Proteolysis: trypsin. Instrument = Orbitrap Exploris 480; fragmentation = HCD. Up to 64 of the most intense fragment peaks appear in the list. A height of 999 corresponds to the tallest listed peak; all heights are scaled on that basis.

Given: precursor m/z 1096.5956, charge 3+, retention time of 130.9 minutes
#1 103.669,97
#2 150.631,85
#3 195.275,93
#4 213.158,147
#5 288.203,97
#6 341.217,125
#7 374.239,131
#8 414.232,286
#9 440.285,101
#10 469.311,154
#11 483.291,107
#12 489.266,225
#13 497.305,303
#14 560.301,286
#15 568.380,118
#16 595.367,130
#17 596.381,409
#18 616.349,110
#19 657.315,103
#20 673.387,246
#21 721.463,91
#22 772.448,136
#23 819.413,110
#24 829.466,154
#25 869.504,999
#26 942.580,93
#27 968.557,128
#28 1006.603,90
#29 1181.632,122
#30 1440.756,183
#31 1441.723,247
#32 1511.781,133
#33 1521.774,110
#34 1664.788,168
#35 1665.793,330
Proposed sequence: IVAGVGVPQLAAIMSAVQAANDQDVPVIADGGIK
Est. probability: 0.90
Modifications: none | Chemical formula: C144H243N39O46S | Calculated mass: 3286.7595 Da | Precursor mass error: +1.7 ppm | Bond coverage: 12 of 33 | Neutral mass: 3286.765 Da
Fragment assignments: 374.239 [y4], 489.266 [y5], 560.301 [y6], 673.387 [y7], 772.448 [y8], 869.504 [y9], 1511.781 [y15], 213.158 [b2], 341.217 [b4], 440.285 [b5], 497.305 [b6], 596.381 [b7], 469.311 [a6], 568.380 [a7]